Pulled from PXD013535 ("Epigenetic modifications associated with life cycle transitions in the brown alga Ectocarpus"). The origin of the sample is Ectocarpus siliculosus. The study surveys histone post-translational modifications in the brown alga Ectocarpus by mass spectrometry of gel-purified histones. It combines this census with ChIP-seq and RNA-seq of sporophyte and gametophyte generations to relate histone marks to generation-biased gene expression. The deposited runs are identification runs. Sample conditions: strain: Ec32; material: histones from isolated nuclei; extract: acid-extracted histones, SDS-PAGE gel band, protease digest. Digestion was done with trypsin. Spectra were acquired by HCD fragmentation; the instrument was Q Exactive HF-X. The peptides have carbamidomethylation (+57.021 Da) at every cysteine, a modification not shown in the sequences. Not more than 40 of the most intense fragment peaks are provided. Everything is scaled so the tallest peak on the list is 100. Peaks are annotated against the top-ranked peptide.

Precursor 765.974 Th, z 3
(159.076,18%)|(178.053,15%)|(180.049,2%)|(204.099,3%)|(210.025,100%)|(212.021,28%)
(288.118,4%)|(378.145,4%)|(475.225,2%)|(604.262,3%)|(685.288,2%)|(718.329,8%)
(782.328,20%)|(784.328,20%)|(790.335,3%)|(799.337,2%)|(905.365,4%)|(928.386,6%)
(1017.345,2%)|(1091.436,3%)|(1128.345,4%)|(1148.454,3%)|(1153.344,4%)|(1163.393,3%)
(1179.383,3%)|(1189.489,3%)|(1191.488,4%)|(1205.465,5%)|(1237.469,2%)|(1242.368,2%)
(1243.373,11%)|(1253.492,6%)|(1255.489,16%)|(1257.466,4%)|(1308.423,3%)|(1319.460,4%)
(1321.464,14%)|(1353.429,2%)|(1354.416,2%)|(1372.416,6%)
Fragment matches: 475.23: y_5; 604.26: y_6 +E; 790.34: y_8 +GE; 905.37: y_9 +N[Deamidated]; 1205.47: y_13; 685.29: b_9; 799.34: b_11 +GG; 928.39: b_12 +E; 1091.44: b_13 +Y; 1148.45: b_14 +G; 782.33: b_11-NH3
Rank 1: RGGGGGGGEGGEYGGGEN[Deamidated]GEEGGEGR (0.90)
Molecular formula: C87H130N32O42
Monoisotopic mass: 2294.9020 Da
Bond coverage: 9 of 25
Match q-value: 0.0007
Protein: Polyadenylate binding protein (Esi_0023_0153, D8LJ02)
Residues: 197-222
Organism: Ectocarpus siliculosus
Observed mass: 2294.900 Da
Residues whose order the peaks leave open: R1-E9, G15-E17, G19-E20, G22-R26